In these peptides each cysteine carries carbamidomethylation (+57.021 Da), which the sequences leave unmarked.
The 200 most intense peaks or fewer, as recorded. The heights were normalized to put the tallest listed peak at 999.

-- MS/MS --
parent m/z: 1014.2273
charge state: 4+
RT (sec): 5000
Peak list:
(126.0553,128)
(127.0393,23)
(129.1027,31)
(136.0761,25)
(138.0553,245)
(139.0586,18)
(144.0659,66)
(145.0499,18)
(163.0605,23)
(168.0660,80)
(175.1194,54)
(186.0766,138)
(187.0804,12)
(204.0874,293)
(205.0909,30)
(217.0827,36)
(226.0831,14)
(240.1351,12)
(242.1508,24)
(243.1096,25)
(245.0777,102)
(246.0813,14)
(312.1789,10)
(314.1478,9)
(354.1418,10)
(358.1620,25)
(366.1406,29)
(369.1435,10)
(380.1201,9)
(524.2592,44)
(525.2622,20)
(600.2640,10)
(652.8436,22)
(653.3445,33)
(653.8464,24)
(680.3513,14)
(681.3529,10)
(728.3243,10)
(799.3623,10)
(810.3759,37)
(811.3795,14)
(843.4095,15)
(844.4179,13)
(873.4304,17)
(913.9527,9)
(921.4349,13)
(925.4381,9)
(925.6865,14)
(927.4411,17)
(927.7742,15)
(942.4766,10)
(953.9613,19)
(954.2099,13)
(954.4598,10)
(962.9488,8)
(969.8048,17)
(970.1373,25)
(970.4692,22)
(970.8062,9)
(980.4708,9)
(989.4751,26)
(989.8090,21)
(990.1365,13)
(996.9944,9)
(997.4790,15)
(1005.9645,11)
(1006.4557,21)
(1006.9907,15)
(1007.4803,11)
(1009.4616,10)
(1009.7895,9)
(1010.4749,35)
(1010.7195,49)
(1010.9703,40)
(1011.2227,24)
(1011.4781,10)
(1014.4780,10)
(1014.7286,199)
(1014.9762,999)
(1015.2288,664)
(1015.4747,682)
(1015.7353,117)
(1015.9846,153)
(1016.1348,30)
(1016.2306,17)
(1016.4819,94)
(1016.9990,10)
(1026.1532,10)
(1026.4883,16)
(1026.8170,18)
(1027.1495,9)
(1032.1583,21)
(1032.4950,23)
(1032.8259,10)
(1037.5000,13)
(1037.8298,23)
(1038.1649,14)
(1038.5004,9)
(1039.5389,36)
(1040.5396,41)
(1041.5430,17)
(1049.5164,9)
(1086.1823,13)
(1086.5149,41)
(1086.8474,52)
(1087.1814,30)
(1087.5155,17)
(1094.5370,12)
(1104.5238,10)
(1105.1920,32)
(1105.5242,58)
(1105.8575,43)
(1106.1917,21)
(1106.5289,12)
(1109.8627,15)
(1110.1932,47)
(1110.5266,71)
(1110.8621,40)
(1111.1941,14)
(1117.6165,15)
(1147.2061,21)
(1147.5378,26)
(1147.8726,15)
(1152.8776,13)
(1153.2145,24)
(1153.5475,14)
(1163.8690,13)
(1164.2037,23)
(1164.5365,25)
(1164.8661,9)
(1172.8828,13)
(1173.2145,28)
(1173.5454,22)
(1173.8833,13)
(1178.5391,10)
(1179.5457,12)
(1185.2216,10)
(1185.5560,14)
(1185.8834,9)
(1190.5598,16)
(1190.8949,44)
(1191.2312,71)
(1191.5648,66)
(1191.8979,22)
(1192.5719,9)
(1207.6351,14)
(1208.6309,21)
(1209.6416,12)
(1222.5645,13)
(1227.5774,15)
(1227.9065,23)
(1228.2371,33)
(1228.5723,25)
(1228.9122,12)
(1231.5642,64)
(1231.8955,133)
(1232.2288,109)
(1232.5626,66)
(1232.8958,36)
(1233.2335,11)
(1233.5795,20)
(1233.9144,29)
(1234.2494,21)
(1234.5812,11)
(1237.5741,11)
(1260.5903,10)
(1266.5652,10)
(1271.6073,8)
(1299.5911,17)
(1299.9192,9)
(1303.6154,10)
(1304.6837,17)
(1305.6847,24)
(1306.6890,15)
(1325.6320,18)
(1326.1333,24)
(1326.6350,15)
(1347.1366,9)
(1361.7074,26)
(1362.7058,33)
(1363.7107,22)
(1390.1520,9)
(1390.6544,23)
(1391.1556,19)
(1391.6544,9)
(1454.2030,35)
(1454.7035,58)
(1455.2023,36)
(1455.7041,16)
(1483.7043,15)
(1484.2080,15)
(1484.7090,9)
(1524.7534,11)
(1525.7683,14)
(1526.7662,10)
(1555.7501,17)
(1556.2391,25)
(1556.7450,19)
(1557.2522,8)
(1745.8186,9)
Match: DEIQNQAYQSVSSSHGHGHGVSSHYGPPAPVYGVPHDR
Estimated confidence: probable
Next best: none in contention
Precursor error: +6.5 ppm; Explained intensity: 10%; Protein: Putative cuticle protein (BmorCPG14, C0H6E1); Observed mass: 4052.880 Da
What each peak is: 245.0777 b2, 175.1194 y1, 524.2592 y4, 1040.5396 y9 13C, 1039.5389 y9, 217.0827 a2, 653.3445 y12^2 13C, 1362.7058 y13 13C, 1361.7074 y13, 358.1620 b3, 136.0761 imm Y, 1305.6847 y12 13C, 653.8464 y12^2 13C2, 652.8436 y12^2, 1363.7107 y13 13C2, 525.2622 y4 13C, 1041.5430 y9 13C2, 1304.6837 y12, 1190.5598 y23^2, 843.4095 y7, 1306.6890 y12 13C2, 246.0813 b2 13C, 1207.6351 y11, 680.3513 y6, 1525.7683 y14 13C, 844.4179 y7 13C, 1524.7534 y14, 942.4766 y8, 681.3529 y6 13C, 728.3243 b6, 1526.7662 y14 13C2, 600.2640 b5, 799.3623 b7

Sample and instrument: Species sampled: Bombyx mori. The study characterises the N-glycome and N-glycoproteome of the silkworm Bombyx mori larvae and pupae, including virus-susceptible and virus-resistant strains, and finds glucuronylated and phosphorylcholine-modified glycans. The deposited run is a HILIC-enriched tryptic glycopeptide sample used to identify which proteins carry these glycans. Experimental condition: extract: HILIC glycopeptide enrichment, trypsin in-solution digest. Enzyme: trypsin. Instrument and fragmentation method: Q Exactive HF, HCD.